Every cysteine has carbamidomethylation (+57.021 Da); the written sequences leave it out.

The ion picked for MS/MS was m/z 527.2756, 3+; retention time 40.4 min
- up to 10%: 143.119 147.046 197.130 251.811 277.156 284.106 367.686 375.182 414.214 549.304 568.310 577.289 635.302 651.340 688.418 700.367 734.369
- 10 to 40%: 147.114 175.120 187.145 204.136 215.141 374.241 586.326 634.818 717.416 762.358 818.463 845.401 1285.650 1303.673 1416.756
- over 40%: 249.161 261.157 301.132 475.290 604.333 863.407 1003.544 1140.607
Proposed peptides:
- YLYHGQTLETLGGK 0.99
PTMs: none | Formula: C72H110N18O22 | Intensity explained: 89% | Bonds covered: 12 of 13 | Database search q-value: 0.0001 | Order not fixed by the main ion series: G5-Q6
Peak identities: 147.114 y1+; 187.145 int TL-CO; 197.130 int TL-H2O; 204.136 y2+; 215.141 int TL; 249.161 a2+; 261.157 y3+; 277.156 b2+; 301.132 int YH; 374.241 y4+; 414.214 int LYH; 475.290 y5+; 586.326 y6-H2O+; 604.333 y6+; 651.340 b11-H2O++; 700.367 y13-NH3++; 717.416 y7+; 734.369 a6+; 762.358 b6+; 818.463 y8+; 845.401 b7-H2O+; 863.407 b7+; 1003.544 y10+; 1140.607 y11+; 1285.650 y12-H2O+; 1303.673 y12+; 1416.756 y13+

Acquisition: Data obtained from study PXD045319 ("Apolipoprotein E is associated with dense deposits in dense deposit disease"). This sample is of Homo sapiens origin. Sample conditions: material: laser-microdissected glomeruli (FFPE kidney biopsy); clinical group: dense deposit disease. Proteins were digested with trypsin.